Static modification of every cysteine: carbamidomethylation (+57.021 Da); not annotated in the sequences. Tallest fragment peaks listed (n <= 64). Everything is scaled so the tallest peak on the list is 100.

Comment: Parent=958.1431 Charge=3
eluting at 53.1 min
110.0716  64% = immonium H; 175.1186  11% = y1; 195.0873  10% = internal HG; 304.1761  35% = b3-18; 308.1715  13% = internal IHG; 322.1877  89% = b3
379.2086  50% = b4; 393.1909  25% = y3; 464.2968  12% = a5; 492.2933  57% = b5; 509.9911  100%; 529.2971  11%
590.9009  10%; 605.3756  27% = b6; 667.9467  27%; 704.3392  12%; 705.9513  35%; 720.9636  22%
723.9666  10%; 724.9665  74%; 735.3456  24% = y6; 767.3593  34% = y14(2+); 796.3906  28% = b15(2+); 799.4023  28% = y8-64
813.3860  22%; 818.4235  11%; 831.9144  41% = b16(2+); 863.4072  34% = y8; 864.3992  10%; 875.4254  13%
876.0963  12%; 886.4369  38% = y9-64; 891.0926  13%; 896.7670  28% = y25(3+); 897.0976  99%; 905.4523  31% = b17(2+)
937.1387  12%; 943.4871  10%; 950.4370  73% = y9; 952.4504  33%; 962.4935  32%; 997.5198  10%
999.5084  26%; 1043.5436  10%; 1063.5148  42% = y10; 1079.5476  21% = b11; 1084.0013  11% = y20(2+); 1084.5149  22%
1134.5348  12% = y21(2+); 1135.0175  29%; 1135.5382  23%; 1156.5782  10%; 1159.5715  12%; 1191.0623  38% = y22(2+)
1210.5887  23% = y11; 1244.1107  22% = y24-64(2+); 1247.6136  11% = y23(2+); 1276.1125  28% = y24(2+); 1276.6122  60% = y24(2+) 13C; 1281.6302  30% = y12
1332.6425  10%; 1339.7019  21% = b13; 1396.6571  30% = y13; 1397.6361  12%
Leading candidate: AIHGILTNSGDFLHDAFLSGAQVDM[Oxidation]AR
ID confidence: very strong
Mods: oxidation on M25
Chemical formula: C125H194N36O40S
Bond coverage: 17 of 26
Protein's organism: Homo sapiens
Observed mass: 2871.407 Da
Order not fixed by the main ion series: A1-I2, N8-D11, F12-L13, G20-A21, Q22-D24, M25-A26

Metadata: Biological source: Homo sapiens. Fragmentation | HCD.